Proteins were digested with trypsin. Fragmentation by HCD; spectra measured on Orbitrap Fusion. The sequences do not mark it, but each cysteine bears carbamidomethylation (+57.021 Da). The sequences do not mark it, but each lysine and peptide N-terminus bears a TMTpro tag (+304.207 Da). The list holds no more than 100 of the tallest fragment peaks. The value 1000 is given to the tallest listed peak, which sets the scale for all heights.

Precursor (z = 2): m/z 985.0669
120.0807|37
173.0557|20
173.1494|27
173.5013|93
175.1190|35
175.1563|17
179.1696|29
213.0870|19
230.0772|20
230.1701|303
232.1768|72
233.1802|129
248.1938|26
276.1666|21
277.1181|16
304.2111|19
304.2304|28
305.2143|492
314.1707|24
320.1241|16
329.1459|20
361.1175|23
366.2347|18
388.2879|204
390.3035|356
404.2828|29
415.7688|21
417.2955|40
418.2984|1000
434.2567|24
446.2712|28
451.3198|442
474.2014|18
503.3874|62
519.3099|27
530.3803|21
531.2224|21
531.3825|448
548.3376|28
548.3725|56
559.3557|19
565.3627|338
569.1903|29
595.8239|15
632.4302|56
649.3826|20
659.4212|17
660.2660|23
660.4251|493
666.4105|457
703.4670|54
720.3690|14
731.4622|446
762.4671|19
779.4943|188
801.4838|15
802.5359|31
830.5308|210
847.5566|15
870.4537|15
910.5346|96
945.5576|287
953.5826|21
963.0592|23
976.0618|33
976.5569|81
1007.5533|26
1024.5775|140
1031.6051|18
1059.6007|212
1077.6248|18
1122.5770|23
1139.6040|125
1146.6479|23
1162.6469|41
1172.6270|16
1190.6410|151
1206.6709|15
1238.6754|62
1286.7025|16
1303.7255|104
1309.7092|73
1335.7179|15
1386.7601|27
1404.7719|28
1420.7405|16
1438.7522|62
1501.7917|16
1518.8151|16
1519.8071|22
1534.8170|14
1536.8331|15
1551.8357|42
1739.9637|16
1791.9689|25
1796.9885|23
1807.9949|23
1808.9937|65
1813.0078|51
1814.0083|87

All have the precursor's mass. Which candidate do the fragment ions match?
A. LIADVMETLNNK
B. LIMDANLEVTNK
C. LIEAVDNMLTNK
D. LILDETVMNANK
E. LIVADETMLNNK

Which one? C, LIEAVDNMLTNK. Count of matched b and y ions: 8 for A, 10 for B, 22 for C, 8 for D and 10 for E.

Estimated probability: 99%
Peaks accounted for: 451.32 = y1, 565.36 = y2, 666.41 = y3, 779.49 = y4, 910.53 = y5, 1024.58 = y6, 1139.60 = y7, 1238.68 = y8, 1309.71 = y9, 1438.75 = y10, 1551.84 = y11, 418.30 = b1, 531.38 = b2, 660.43 = b3, 731.46 = b4, 830.53 = b5, 945.56 = b6, 1059.60 = b7, 1190.64 = b8, 1303.73 = b9, 1404.77 = b10, 1518.82 = b11, 548.34 = y2-NH3, 649.38 = y3-NH3, 762.47 = y4-NH3, 1007.55 = y6-NH3, 1122.58 = y7-NH3, 1420.74 = y10-H2O, 1534.82 = y11-NH3, 1172.63 = b8-H2O, 1286.70 = b9-NH3, 1386.76 = b10-H2O, 1501.79 = b11-NH3, 390.30 = a1, 503.39 = a2, 632.43 = a3, 703.47 = a4, 802.54 = a5, 1031.61 = a7, 1162.65 = a8, 976.06 = precursor-H2O++, 976.56 = precursor-NH3++, 230.08 = DN internal, 314.17 = IEA internal, 329.15 = VDN internal, 361.12 = DNM internal, 474.20 = DNML internal, 305.21 = intact tag, 1519.81 = b11 M+1